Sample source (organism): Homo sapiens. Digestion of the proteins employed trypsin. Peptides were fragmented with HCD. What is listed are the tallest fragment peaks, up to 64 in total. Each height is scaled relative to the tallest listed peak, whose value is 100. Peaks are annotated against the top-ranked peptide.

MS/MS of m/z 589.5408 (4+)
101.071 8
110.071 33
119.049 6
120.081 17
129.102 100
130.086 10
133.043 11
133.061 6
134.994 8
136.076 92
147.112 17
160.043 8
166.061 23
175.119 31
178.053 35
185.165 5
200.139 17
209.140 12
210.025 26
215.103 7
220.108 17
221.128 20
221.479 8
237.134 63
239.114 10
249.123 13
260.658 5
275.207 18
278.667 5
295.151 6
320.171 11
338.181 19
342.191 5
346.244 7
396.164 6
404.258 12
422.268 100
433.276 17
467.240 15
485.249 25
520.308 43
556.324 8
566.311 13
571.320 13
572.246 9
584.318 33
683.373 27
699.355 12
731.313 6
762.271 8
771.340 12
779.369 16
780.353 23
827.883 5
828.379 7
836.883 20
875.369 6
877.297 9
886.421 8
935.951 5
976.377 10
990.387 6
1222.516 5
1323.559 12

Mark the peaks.
110.071 Imm-H; 120.081 Imm-F; 129.102 y1-H2O; 130.086 y1-NH3; 133.043 Imm-C(cam); 136.076 Imm-Y; 147.112 y1; 200.139 internal AK; 209.140 a2; 215.103 internal VD; 221.128 internal TF-CO; 237.134 b2; 239.114 internal HT; 249.123 internal TF; 260.658 y5++; 275.207 y2; 320.171 b3-H2O; 338.181 b3; 342.191 y6++; 346.244 y3; 433.276 y4; 467.240 b4-H2O; 485.249 b4; 520.308 y5; 556.324 a5; 566.311 b5-H2O; 584.318 b5; 683.373 y6; 699.355 y12++; 771.340 b13-H2O++; 779.369 y13++; 780.353 b13++; 827.883 b14-H2O++; 828.379 b14-NH3++; 836.883 b14++; 886.421 y15++; 935.951 y16++

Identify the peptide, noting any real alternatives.
VHTFVVDC[+57.0215]SNREDIYSSAKK
Assignment confidence: very high

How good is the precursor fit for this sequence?
The calculated value is m/z 589.5404, and the resulting error is +0.7 ppm.

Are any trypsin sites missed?
The enzyme failed to cut after R11 and K19, giving a count of 2.